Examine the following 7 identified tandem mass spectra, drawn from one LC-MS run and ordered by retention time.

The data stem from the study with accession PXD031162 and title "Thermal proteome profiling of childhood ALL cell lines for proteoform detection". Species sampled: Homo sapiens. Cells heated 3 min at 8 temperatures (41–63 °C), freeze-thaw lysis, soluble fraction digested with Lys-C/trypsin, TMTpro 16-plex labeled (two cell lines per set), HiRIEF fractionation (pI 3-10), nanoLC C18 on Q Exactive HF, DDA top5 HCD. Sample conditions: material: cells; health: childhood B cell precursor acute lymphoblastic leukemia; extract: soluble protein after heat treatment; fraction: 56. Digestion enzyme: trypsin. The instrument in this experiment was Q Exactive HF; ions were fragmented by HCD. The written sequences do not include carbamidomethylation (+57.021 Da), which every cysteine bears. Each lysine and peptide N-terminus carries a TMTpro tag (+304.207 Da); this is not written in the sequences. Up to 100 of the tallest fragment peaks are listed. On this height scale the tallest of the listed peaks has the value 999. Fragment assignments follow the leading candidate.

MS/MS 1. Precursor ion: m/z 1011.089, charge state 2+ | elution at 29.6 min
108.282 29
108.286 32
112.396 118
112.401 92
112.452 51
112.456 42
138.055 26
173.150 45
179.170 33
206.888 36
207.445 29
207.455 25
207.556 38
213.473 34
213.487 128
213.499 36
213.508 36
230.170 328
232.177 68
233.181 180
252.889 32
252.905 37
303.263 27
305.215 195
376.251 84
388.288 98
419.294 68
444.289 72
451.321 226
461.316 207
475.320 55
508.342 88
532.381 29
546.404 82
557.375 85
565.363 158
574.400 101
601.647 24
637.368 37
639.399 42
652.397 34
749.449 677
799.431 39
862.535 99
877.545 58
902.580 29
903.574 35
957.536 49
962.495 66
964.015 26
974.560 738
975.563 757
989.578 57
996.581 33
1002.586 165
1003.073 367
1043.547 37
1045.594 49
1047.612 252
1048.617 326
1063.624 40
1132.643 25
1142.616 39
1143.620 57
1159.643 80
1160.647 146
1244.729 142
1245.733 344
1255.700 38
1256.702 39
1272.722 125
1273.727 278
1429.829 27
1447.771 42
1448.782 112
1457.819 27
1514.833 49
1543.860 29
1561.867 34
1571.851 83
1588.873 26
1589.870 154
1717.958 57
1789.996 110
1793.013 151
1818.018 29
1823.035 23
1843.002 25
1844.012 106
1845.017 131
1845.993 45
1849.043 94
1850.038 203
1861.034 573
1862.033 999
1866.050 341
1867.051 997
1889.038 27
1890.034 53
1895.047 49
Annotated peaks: y1 = 451.321 | y2 = 508.342 | y3 = 565.363 | y4 = 652.397 | y5 = 749.449 | y6 = 862.535 | y8 = 1047.612 | y12 = 1447.771 | b1 = 461.316 | b2 = 574.400 | b6 = 974.560 | b7 = 1045.594 | b8 = 1159.643 | b9 = 1272.722 | b2-NH3 = 557.375 | b6-NH3 = 957.536 | b8-NH3 = 1142.616 | b9-NH3 = 1255.700 | a2 = 546.404 | a9 = 1244.729 | intact tag = 305.215 | b6 isotope = 975.563 | y8 isotope = 1048.617 | b9-NH3 isotope = 1256.702
Ranked matches:
1. RIPSTDANLPSGGK [near certain, 99%]
Protein: Ras-related protein Rab-22A (RAB22A, Q9UL26)
Protein's organism: Homo sapiens
Neutral mass: 2020.163 Da

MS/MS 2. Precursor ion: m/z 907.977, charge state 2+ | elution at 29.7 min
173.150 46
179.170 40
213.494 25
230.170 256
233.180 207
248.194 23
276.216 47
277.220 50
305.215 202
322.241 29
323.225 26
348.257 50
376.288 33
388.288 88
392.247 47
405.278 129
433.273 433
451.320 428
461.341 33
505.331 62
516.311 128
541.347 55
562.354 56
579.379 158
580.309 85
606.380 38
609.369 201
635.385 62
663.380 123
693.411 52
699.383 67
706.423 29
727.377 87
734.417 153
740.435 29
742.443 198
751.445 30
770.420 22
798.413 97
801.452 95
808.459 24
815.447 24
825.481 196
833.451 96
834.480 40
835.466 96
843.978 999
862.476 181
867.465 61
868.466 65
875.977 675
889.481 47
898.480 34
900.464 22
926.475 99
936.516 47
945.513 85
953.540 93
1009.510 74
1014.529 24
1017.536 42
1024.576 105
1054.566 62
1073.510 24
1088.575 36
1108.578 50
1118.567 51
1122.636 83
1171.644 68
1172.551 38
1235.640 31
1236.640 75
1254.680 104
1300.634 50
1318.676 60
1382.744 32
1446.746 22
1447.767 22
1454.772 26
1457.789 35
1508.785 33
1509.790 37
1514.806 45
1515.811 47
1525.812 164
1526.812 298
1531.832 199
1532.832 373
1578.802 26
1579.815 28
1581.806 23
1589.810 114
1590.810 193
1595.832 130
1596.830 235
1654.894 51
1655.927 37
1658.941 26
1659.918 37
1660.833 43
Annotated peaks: y1 = 451.320 | y2 = 579.379 | y3 = 742.443 | y4 = 889.481 | y5 = 1017.536 | y6 = 1088.575 | y7 = 1235.640 | b1 = 433.273 | b2 = 580.309 | b3 = 727.377 | b4 = 798.413 | b5 = 926.475 | b6 = 1073.510 | y2-NH3 = 562.354 | y4-CH4SO = 825.481 | y5-CH4SO = 953.540 | y6-CH4SO = 1024.576 | y7-CH4SO = 1171.644 | y8-CH4SO = 1318.676 | b2-CH4SO = 516.311 | b3-CH4SO = 663.380 | b4-CH4SO = 734.417 | b5-CH4SO = 862.476 | b6-CH4SO = 1009.510 | b8-CH4SO = 1300.634 | a1 = 405.278 | a3 = 699.383 | a4 = 770.420 | a5 = 898.480 | precursor-CH4SO^2 = 875.977 | intact tag = 305.215
Ranked matches:
1. QM[Oxidation]FAQM[Oxidation]YQK [near certain, 99%]
Protein: Annexin A7 (ANXA7, P20073)
Protein's organism: Homo sapiens
Neutral mass: 1813.939 Da

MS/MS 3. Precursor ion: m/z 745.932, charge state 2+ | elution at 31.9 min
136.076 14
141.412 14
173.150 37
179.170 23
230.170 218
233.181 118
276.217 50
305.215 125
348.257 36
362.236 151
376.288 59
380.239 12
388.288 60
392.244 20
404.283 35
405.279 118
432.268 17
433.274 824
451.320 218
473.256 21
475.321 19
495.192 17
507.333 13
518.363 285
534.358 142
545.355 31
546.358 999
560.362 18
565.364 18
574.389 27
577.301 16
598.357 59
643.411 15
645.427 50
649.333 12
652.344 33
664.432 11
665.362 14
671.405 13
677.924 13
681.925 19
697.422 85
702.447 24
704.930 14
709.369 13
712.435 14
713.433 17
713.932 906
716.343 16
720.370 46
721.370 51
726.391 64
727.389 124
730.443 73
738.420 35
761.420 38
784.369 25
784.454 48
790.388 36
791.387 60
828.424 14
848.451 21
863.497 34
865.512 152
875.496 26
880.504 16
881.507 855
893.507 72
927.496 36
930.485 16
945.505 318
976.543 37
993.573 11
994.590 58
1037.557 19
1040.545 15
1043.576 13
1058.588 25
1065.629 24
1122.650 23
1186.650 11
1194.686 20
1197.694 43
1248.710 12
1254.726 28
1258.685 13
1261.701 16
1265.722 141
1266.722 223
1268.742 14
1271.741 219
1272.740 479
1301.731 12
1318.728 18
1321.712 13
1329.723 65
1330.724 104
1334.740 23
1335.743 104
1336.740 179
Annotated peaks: y1 = 451.320 | y2 = 598.357 | y3 = 761.420 | y4 = 848.451 | y5 = 945.505 | y5^2 = 473.256 | y6 = 1058.588 | b1 = 362.236 | b2 = 433.274 | b3 = 546.358 | b4 = 643.411 | b5 = 730.443 | b6 = 893.507 | b7 = 1040.545 | y2-CH4SO = 534.358 | y3-CH4SO = 697.422 | y4-CH4SO = 784.454 | y5-CH4SO = 881.507 | y5-H2O = 927.496 | y6-CH4SO = 994.590 | y7-CH4SO = 1065.629 | b5-H2O = 712.435 | b6-H2O = 875.496 | b7-CH4SO = 976.543 | a2 = 405.279 | a3 = 518.363 | a5 = 702.447 | a6 = 865.512 | precursor-CH4SO^2 = 713.932 | internal PSYM[Oxidation] = 495.192 | imm(Y) = 136.076 | intact tag = 305.215
Ranked matches:
1. GAIPSYM[Oxidation]K [near certain, 99%]
Protein: Serine/threonine-protein kinase 38 (STK38, Q15208)
Protein's organism: Homo sapiens
Neutral mass: 1489.849 Da

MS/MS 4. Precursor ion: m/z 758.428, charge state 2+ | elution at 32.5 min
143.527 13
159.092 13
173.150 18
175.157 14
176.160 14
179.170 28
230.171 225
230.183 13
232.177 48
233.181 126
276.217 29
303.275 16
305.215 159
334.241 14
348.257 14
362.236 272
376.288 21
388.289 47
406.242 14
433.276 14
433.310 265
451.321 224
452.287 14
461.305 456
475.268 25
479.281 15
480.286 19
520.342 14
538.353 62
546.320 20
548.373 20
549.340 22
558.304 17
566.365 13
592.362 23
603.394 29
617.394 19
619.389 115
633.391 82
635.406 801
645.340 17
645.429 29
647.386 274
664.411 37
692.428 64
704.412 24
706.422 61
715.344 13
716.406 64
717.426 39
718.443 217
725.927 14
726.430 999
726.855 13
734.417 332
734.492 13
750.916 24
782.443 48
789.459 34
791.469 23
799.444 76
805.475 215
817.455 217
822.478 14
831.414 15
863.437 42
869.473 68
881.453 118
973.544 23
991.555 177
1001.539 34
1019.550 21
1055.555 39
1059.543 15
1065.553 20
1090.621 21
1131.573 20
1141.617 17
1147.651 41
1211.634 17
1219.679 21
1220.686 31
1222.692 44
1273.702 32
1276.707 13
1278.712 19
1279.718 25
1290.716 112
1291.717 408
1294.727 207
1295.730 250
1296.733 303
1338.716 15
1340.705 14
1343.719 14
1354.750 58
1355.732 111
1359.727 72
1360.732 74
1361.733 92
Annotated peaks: y1 = 451.321 | y2 = 538.353 | y3 = 635.406 | y4 = 782.443 | y5 = 869.473 | y6 = 1055.555 | b1 = 362.236 | b2 = 461.305 | b3 = 647.386 | b4 = 734.417 | b5 = 881.453 | y2-H2O = 520.342 | y3-H2O = 617.394 | y4-CH4SO = 718.443 | y5-CH4SO = 805.475 | y6-CH4SO = 991.555 | y7-CH4SO = 1090.621 | b4-H2O = 716.406 | b5-CH4SO = 817.455 | b5-H2O = 863.437 | b7-CH4SO = 1001.539 | a1 = 334.241 | a2 = 433.310 | a3 = 619.389 | a4 = 706.422 | precursor-CH4SO^2 = 726.430 | imm(W) = 159.092 | intact tag = 305.215
Ranked matches:
1. GVWSM[Oxidation]PSK [near certain, 99%]
Protein: Palmitoyl-protein thioesterase ABHD10, mitochondrial (ABHD10, Q9NUJ1)
Protein's organism: Homo sapiens
Neutral mass: 1514.841 Da

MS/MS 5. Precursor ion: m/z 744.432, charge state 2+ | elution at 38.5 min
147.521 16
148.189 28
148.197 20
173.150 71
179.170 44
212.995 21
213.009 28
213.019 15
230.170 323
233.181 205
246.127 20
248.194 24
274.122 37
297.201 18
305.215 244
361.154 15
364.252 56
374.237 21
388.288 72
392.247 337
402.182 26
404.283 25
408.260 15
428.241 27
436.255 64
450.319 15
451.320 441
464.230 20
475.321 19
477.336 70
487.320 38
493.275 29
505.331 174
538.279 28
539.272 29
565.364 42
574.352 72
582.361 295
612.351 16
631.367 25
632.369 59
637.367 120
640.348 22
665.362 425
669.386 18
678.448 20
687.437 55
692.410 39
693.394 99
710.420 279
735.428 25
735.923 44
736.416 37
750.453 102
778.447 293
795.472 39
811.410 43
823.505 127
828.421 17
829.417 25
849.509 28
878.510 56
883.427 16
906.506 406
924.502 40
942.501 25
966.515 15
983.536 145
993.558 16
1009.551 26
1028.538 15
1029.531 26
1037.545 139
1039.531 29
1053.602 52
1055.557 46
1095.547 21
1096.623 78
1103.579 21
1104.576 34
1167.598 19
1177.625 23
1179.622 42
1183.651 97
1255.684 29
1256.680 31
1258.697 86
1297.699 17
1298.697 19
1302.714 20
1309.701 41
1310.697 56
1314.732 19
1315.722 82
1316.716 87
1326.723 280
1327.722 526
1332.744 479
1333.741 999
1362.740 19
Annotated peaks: y1 = 451.320 | y2 = 582.361 | y3 = 710.420 | y4 = 823.505 | y5 = 983.536 | y6 = 1096.623 | b1 = 392.247 | b2 = 505.331 | b3 = 665.362 | b4 = 778.447 | b5 = 906.506 | b6 = 1037.545 | y3-H2O = 692.410 | y3-NH3 = 693.394 | y5-NH3 = 966.515 | b2-H2O = 487.320 | a1 = 364.252 | a2 = 477.336 | a3 = 637.367 | a4 = 750.453 | a5 = 878.510 | a6 = 1009.551 | precursor-H2O^2 = 735.428 | precursor-NH3^2 = 735.923 | internal CIQ = 402.182 | intact tag = 305.215
Ranked matches:
1. SLCIQMK [near certain, 99%]
Protein: Unconventional myosin-XVIIIa (MYO18A, Q92614)
Protein's organism: Homo sapiens
Neutral mass: 1486.849 Da

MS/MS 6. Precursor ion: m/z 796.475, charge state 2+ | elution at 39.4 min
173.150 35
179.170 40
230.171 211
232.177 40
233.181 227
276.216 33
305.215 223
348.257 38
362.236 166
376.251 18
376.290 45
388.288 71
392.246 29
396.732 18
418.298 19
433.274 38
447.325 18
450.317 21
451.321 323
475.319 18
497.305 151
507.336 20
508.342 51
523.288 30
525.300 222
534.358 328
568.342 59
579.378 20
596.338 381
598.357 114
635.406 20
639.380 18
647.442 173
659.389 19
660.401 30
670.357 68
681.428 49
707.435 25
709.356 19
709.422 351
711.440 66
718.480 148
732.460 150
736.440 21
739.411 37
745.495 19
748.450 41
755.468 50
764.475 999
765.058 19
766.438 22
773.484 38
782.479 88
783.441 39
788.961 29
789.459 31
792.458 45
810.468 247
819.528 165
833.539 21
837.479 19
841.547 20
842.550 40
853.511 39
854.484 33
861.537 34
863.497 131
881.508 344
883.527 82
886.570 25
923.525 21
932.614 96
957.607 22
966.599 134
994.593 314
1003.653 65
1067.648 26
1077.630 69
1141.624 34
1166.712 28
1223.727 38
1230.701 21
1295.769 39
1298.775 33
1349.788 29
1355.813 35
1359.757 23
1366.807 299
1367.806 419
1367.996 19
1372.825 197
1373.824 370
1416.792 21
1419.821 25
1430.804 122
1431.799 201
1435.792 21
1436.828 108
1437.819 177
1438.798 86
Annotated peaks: y1 = 451.321 | y2 = 598.357 | y3 = 711.440 | y4 = 782.479 | y5 = 883.527 | y7 = 1067.648 | y8 = 1230.701 | b1 = 362.236 | b2 = 525.300 | b3 = 596.338 | b4 = 709.422 | b5 = 810.468 | b6 = 881.508 | b7 = 994.593 | b8 = 1141.624 | y2-CH4SO = 534.358 | y3-CH4SO = 647.442 | y4-CH4SO = 718.480 | y5-CH4SO = 819.528 | y6-CH4SO = 932.614 | y7-CH4SO = 1003.653 | y8-CH4SO = 1166.712 | b5-H2O = 792.458 | b6-H2O = 863.497 | b8-CH4SO = 1077.630 | a2 = 497.305 | a3 = 568.342 | a4 = 681.428 | a6 = 853.511 | a7 = 966.599 | precursor-CH4SO^2 = 764.475 | intact tag = 305.215
Ranked matches:
1. GYALTAIM[Oxidation]K [very likely, 85%]
2. GYALTALM[Oxidation]K [long shot, 15%]
I/L variants: identical fragment masses.
Neutral mass: 1590.935 Da

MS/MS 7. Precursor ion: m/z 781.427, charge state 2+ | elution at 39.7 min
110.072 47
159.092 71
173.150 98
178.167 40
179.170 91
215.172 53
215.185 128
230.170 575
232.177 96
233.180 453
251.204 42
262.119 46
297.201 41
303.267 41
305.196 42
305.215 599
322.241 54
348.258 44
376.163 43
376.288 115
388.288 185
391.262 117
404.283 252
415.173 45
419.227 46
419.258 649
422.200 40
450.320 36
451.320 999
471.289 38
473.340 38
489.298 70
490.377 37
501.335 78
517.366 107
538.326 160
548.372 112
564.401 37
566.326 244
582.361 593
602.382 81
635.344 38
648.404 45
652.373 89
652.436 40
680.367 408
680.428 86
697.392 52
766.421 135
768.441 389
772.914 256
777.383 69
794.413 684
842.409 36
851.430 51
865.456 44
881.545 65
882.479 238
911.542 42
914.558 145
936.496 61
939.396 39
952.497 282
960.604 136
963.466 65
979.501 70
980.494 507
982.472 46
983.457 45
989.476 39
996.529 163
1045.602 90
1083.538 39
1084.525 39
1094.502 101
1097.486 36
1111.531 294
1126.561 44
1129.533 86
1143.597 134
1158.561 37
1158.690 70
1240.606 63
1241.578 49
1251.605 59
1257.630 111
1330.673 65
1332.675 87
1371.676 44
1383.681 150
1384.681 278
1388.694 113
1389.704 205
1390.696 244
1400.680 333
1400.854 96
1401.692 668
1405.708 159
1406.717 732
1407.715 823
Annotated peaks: y1 = 451.320 | y2 = 582.361 | y3 = 768.441 | y4 = 882.479 | y5 = 996.529 | y6 = 1143.597 | b1 = 419.258 | b2 = 566.326 | b3 = 680.367 | b4 = 794.413 | b5 = 980.494 | b6 = 1111.531 | y4-NH3 = 865.456 | y5-NH3 = 979.501 | y6-NH3 = 1126.561 | b4-NH3 = 777.383 | b5-NH3 = 963.466 | b6-NH3 = 1094.502 | a1 = 391.262 | a2 = 538.326 | a3 = 652.373 | a4 = 766.421 | a5 = 952.497 | a6 = 1083.538 | precursor-NH3^2 = 772.914 | internal FNN = 376.163 | internal NNW = 415.173 | imm(W) = 159.092 | intact tag = 305.215
Ranked matches:
1. NFNNWMK [near certain, 99%]
Protein: mRNA cap guanine-N(7) methyltransferase (RNMT, O43148)
Protein's organism: Homo sapiens
Neutral mass: 1560.839 Da